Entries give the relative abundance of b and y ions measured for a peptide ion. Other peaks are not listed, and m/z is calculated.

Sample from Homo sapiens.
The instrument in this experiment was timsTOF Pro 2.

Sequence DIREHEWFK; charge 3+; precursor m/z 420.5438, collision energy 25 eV
294.18 401 <y2+>
385.22 624 <b3+>
480.26 624 <y3+>
483.73 539 <b7++>
514.26 427 <b4+>
516.26 776 <y7++>
557.26 999 <b8++>
609.30 611 <y4+>
651.32 756 <b5+>
780.36 302 <b6+>
966.44 526 <b7+>

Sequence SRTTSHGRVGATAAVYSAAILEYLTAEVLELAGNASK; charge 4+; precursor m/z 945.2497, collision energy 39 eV
419.22 840 <y4+>
476.25 661 <y5+>
547.28 407 <y6+>
660.37 372 <y7+>
677.35 538 <b14++>
726.89 737 <b15++>
727.35 62 <b7+>
789.41 923 <y8+>
789.92 779 <y15++>
854.44 999 <y16++>
887.45 289 <b18++>
902.49 730 <y9+>
910.99 641 <y17++>
922.97 972 <b19++>
979.51 586 <b20++>
1001.56 579 <y10+>
1036.06 517 <b21++>
1100.58 627 <b22++>
1130.61 475 <y11+>
1182.11 875 <b23++>
1201.64 338 <y12+>
1238.65 751 <b24++>
1282.66 558 <b13+>
1289.17 627 <b25++>
1302.69 331 <y13+>

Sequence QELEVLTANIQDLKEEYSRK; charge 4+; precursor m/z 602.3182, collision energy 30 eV
470.25 239 <y7++>
500.24 999 <b4+>
553.31 331 <y4+>
584.30 570 <y9++>
599.30 424 <b5+>
648.33 965 <y10++>
682.35 629 <y5+>
704.88 565 <y11++>
712.39 507 <b6+>
761.90 482 <y12++>
797.42 395 <y13++>
811.39 492 <y6+>
847.94 429 <y14++>
939.49 229 <y7+>
998.52 258 <b9+>

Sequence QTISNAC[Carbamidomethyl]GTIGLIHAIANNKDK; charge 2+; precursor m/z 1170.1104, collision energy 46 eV
390.23 890 <y3+>
504.28 999 <y4+>
615.31 811 <b6+>
873.48 435 <y8+>
1046.49 544 <b10+>

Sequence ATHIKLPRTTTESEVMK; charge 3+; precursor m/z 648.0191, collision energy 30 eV
278.15 931 <y2+>
310.15 999 <b3+>
423.24 320 <b4+>
593.30 415 <y5+>
639.82 435 <y11++>
664.41 537 <b6+>
760.41 537 <y13++>
783.42 673 <b14++>
816.95 537 <y14++>
832.95 816 <b15++>
885.48 646 <y15++>
898.47 700 <b16++>
1220.71 442 <b11+>

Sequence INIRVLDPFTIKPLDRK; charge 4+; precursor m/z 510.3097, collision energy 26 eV
228.13 51 <b2+>
249.16 39 <b4++>
298.70 52 <b5++>
303.21 78 <y2+>
314.69 174 <y5++>
341.22 40 <b3+>
378.74 200 <y6++>
412.75 118 <b7++>
418.24 49 <y3+>
435.28 50 <y7++>
461.28 32 <b8++>
485.81 300 <y8++>
497.32 93 <b4+>
531.32 115 <y4+>
534.81 71 <b9++>
559.34 279 <y9++>
585.34 74 <b10++>
596.39 181 <b5+>
607.87 978 <y10++>
628.38 999 <y5+>
665.38 210 <y11++>
709.47 137 <b6+>
721.92 60 <y12++>
754.45 44 <b13++>
756.47 241 <y6+>
771.46 112 <y13++>
824.50 399 <b7+>
849.51 19 <y14++>
868.51 33 <b15++>
869.56 195 <y7+>
921.55 66 <b8+>
970.60 141 <y8+>
1068.62 63 <b9+>
1117.67 35 <y9+>
1169.67 89 <b10+>
1214.73 21 <y10+>
1282.75 7 <b11+>
1410.85 23 <b12+>

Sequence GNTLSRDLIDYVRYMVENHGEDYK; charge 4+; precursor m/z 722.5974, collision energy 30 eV
310.18 999 <y2+>
374.67 872 <y6++>
611.27 649 <y5+>
744.36 276 <b7+>
748.33 619 <y6+>
857.45 373 <b8+>
862.37 343 <y7+>
959.43 827 <y15++>
1013.51 820 <b17++>
1070.53 663 <b18++>
1085.56 805 <b10+>

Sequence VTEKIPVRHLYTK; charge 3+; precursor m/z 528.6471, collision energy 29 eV
248.16 196 <y2+>
330.17 103 <b3+>
409.24 157 <y6++>
411.22 232 <y3+>
458.26 288 <b4+>
462.29 92 <b8++>
507.30 845 <y8++>
524.31 99 <y4+>
530.82 233 <b9++>
563.84 347 <y9++>
571.34 147 <b5+>
587.36 372 <b10++>
627.89 601 <y10++>
661.37 61 <y5+>
668.40 67 <b6+>
668.89 201 <b11++>
692.41 664 <y11++>
719.41 160 <b12++>
742.93 999 <y12++>
767.47 81 <b7+>
817.47 77 <y6+>
916.54 68 <y7+>
923.57 63 <b8+>
1013.59 595 <y8+>
1060.63 87 <b9+>
1126.67 205 <y9+>
1173.71 89 <b10+>
1254.77 41 <y10+>

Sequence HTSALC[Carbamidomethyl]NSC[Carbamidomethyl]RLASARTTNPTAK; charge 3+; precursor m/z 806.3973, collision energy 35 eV
416.25 931 <y4+>
784.34 760 <b7+>
954.46 777 <y17++>
1001.47 999 <b18++>
1090.04 418 <y20++>
1100.52 828 <b20++>
1136.04 777 <b21++>
1140.56 828 <y21++>

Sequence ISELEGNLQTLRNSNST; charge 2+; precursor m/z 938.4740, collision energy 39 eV
330.17 696 <b3+>
443.25 660 <b4+>
629.31 999 <b6+>
678.32 500 <y6+>
743.36 446 <b7+>
856.44 526 <b8+>
1020.51 259 <y9+>
1247.63 803 <y11+>
1304.66 945 <y12+>

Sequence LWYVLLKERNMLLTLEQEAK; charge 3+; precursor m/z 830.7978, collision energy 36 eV
300.17 912 <b2+>
463.23 999 <b3+>
466.26 630 <y8++>
475.25 492 <y4+>
604.29 355 <y5+>
675.39 739 <b5+>
717.38 615 <y6+>
723.39 608 <y12++>
723.90 717 <b11++>
780.44 890 <b12++>
787.91 558 <y13++>
788.47 594 <b6+>
818.43 369 <y7+>
836.98 579 <b13++>
851.96 565 <y14++>
908.50 594 <y15++>
931.51 652 <y8+>
965.05 470 <y16++>
1014.58 789 <y17++>
1044.59 833 <y9+>
1045.61 391 <b8+>
1096.11 644 <y18++>
1137.12 391 <b18++>
1172.64 166 <b19++>